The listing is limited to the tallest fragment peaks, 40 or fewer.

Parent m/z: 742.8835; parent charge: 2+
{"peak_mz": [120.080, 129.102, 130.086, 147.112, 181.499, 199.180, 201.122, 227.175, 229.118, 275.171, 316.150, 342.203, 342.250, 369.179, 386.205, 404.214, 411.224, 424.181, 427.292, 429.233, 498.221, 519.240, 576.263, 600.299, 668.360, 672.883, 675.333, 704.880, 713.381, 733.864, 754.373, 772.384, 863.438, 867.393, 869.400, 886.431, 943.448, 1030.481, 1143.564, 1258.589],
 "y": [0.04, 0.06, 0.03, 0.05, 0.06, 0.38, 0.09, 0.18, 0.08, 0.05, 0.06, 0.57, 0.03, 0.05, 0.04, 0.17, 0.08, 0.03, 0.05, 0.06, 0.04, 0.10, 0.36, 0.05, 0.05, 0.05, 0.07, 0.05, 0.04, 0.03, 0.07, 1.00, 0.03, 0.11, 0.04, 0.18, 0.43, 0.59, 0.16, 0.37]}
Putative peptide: ILDLSGNPVGDEGAK
ID confidence: very high
Modifications: none | Theoretical neutral mass: 1483.7518 Da | Intensity explained: 89% | Cleavages seen: 12 of 14 | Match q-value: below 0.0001 | Precursor neutral mass: 1483.752 Da
Fragment matches: 129.102 y1-H2O; 130.086 y1-NH3; 147.112 y1; 199.180 a2; 201.122 y2-NH3; 227.175 b2; 229.118 int LD; 275.171 y3; 316.150 int DLS; 342.203 b3; 369.179 int PVGD; 386.205 y4-H2O; 404.214 y4; 429.233 int LDLS; 498.221 int PVGDE; 519.240 y5; 576.263 y6; 675.333 y7; 713.381 b7; 754.373 y8-H2O; 772.384 y8; 869.400 y9-NH3; 886.431 y9; 943.448 y10; 1030.481 y11; 1143.564 y12; 1258.589 y13

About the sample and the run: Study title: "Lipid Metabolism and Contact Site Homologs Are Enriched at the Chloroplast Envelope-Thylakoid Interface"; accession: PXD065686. Sample species: Lathyrus oleraceus. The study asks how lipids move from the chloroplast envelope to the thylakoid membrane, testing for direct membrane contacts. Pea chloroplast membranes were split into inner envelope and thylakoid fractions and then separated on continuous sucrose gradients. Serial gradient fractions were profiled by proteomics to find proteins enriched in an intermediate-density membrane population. Experimental condition: material: chloroplast membrane fraction; extract: sucrose gradient membrane fraction, in-gel tryptic digest. Proteolytic enzyme: trypsin. Spectra were acquired on Orbitrap Eclipse.